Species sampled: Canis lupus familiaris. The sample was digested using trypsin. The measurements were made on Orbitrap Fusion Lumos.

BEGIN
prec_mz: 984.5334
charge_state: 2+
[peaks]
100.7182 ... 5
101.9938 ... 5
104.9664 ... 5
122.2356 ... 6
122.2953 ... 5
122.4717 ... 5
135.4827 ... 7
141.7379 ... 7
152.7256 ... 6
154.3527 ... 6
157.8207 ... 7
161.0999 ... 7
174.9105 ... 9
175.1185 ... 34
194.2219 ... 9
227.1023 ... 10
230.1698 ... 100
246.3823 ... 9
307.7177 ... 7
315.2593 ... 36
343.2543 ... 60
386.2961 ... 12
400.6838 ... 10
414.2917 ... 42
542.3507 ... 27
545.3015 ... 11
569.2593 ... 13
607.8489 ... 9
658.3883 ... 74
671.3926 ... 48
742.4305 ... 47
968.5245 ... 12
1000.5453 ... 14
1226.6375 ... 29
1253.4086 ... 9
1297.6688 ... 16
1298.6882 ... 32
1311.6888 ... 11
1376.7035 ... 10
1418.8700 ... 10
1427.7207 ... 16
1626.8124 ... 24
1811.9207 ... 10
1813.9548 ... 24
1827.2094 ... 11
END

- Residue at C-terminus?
  Arginine [R].

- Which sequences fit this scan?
  (+229.16)-LAQEAPEVQDLQLER
ID confidence: 0.99
Not ruled out: none in contention

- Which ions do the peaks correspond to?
  y1 = 175.1185, y4 = 545.3015, y5 = 658.3883, y8 = 1000.5453, y10 = 1226.6375, y11 = 1297.6688, b1 = 343.2543, b2 = 414.2917, b3 = 542.3507, b4 = 671.3926, b5 = 742.4305, b7 = 968.5245, a1 = 315.2593, a2 = 386.2961, int. PE = 227.1023, int. PEVQD = 569.2593, tag ion = 230.1698